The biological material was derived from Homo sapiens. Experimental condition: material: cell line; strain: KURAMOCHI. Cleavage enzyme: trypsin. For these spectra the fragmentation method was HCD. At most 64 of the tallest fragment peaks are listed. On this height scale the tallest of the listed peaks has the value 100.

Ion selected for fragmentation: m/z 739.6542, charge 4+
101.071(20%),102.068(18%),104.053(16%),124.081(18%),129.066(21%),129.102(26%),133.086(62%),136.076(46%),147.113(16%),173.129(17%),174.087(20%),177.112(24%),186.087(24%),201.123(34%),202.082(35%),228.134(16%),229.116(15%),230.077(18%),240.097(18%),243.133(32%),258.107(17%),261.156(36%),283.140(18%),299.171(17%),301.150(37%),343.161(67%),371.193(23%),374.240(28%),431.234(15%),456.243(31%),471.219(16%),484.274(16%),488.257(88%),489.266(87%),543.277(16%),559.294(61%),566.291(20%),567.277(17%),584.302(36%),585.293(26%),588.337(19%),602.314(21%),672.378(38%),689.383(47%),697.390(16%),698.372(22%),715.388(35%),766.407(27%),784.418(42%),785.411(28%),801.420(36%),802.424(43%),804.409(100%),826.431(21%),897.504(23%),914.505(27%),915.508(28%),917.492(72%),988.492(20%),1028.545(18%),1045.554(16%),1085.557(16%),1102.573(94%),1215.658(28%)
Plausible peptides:
- NSVTSLLSIINDLLEQLGQLDTVDLNK	99%
Elemental formula: C128H219N33O46
Precursor mass error: +2.2 ppm
Matched intensity: 67%
Backbone bonds with an ion: 16 of 26
From protein: Laminin subunit gamma-1 (LAMC1, P11047)
Order not shown by the fragments: N1-S2, T4-L6, L7-S8, I10-Q16
Explained peaks:
101.071(20%) = Q immonium,102.068(18%) = none,104.053(16%) = none,124.081(18%) = none,129.066(21%) = none,129.102(26%) = y(1)-H2O,133.086(62%) = none,136.076(46%) = none,147.113(16%) = y(1),173.129(17%) = internal VT-CO,174.087(20%) = a(2),177.112(24%) = none,186.087(24%) = internal GQ,201.123(34%) = internal VT,202.082(35%) = b(2),228.134(16%) = internal IN,229.116(15%) = internal DL,230.077(18%) = internal ND,240.097(18%) = internal EQ-H2O,243.133(32%) = internal LE,258.107(17%) = internal EQ,261.156(36%) = y(2),283.140(18%) = b(3)-H2O,299.171(17%) = internal QLG,301.150(37%) = b(3),343.161(67%) = internal IND,371.193(23%) = internal LEQ,374.240(28%) = y(3),431.234(15%) = none,456.243(31%) = internal IIND,471.219(16%) = b(5)-H2O,484.274(16%) = internal LLEQ,488.257(88%) = none,489.266(87%) = y(4),543.277(16%) = y(10)-NH3++,559.294(61%) = none,566.291(20%) = none,567.277(17%) = none,584.302(36%) = b(6)-H2O,585.293(26%) = b(6)-NH3,588.337(19%) = y(5),602.314(21%) = b(6),672.378(38%) = none,689.383(47%) = y(6),697.390(16%) = b(7)-H2O,698.372(22%) = b(7)-NH3,715.388(35%) = none,766.407(27%) = none,784.418(42%) = b(8)-H2O,785.411(28%) = none,801.420(36%) = none,802.424(43%) = b(8),804.409(100%) = y(7),826.431(21%) = none,897.504(23%) = b(9)-H2O,914.505(27%) = none,915.508(28%) = b(9),917.492(72%) = y(8),988.492(20%) = none,1028.545(18%) = none,1045.554(16%) = y(9),1085.557(16%) = none,1102.573(94%) = y(10),1215.658(28%) = y(11)